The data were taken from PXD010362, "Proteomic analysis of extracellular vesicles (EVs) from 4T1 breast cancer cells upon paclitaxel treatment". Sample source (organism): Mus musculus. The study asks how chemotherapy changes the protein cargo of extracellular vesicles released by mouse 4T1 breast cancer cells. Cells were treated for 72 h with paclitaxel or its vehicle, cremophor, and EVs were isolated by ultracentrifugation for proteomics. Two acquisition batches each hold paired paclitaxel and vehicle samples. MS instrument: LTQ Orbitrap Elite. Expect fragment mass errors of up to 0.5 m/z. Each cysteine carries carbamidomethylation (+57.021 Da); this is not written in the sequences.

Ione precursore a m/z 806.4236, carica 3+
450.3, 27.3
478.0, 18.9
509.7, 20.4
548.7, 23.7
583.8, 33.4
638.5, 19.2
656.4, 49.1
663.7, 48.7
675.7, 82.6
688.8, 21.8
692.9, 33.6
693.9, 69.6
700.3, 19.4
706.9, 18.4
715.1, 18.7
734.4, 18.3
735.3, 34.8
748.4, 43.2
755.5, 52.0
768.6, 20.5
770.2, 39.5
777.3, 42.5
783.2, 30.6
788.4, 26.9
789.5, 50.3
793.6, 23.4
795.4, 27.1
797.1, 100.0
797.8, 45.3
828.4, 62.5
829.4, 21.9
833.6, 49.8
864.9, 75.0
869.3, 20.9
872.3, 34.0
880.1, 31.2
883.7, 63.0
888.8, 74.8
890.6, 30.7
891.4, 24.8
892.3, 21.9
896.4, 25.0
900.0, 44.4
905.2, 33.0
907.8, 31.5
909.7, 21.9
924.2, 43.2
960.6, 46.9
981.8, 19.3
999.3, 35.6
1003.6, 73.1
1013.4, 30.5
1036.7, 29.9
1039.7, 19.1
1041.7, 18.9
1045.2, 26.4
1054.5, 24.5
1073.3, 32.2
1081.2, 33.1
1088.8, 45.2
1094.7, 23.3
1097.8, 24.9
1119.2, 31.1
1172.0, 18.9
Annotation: -
Match: unidentified